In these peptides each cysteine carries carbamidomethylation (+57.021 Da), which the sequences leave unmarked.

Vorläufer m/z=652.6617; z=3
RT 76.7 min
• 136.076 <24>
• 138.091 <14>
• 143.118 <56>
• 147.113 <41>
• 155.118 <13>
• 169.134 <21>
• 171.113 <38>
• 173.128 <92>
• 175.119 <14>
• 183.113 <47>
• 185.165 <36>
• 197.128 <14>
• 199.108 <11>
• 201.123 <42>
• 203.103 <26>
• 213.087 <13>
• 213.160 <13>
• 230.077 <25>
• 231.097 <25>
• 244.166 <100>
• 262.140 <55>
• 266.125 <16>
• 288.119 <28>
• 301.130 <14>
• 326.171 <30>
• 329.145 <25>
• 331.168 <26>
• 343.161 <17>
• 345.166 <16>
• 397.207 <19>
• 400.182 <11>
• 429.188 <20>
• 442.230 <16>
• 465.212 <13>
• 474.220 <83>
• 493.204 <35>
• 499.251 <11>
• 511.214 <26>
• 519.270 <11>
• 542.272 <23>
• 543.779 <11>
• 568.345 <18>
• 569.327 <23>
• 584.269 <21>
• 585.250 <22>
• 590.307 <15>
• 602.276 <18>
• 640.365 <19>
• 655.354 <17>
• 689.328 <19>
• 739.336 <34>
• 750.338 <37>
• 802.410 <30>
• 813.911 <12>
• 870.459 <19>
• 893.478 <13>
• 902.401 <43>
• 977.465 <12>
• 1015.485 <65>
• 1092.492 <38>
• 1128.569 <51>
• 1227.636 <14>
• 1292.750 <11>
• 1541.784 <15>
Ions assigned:
  147.113 y1
  262.140 y2
  474.220 y4
  602.276 y5
  739.336 y6
  902.401 y7
  1015.485 y8
  1128.569 y9
  1227.636 y10
  813.911 y14++
  201.123 b2
  584.269 y5-H2O
  585.250 y5-NH3
  183.113 b2-H2O
  173.128 a2
  288.119 internal TEG
  329.145 internal NDV
  343.161 internal LND
  400.182 internal GLND
  429.188 internal YHQ
  442.230 internal LNDV
  542.272 internal LYHQ
  136.076 Y immonium
Interpretation: VTEGLNDVILYHQPDDK (99%)
Modifications: none
Formula: C86H134N22O30
Explained intensity: 46%
Backbone bonds with an ion: 11 of 16
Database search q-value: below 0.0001
Order not shown by the fragments: V1-T2, G4-D7, P14-D15

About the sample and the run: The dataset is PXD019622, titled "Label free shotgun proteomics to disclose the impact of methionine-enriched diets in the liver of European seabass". The analysed material came from Dicentrarchus labrax. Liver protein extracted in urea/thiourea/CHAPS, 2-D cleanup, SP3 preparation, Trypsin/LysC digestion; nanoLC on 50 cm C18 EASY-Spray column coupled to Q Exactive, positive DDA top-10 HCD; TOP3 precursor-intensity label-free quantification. Conditions of this sample: material: liver; time: 85 days of feeding. Protease: trypsin. For these measurements the instrument was Q Exactive.